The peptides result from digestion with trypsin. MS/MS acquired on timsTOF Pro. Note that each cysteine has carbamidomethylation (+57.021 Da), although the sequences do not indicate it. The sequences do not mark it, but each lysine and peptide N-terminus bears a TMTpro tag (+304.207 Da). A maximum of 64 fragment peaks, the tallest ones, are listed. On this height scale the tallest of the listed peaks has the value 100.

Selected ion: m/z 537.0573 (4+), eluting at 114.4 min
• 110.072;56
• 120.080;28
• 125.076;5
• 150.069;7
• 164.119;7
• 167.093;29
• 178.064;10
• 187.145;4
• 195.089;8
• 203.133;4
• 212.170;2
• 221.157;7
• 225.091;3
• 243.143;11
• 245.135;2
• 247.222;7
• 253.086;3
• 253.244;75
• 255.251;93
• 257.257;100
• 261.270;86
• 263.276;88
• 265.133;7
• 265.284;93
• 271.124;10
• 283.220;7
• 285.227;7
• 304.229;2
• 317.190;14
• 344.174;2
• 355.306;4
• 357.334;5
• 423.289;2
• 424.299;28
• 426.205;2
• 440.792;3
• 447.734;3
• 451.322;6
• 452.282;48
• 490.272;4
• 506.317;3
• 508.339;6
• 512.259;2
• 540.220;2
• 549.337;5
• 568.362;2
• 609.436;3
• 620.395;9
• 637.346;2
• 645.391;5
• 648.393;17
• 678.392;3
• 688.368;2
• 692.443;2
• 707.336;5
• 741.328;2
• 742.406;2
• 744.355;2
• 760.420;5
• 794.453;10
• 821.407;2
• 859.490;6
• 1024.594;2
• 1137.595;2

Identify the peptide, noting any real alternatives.
  FPVVTIMGHVDHGK - 99%

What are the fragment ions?
110.072 = Imm-H, 120.080 = Imm-F, 451.322 = y1, 452.282 = b1, 490.272 = y6-NH3^2, 508.339 = y2, 549.337 = b2, 620.395 = a3, 645.391 = y3, 648.393 = b3, 742.406 = y4-H2O, 760.420 = y4, 859.490 = y5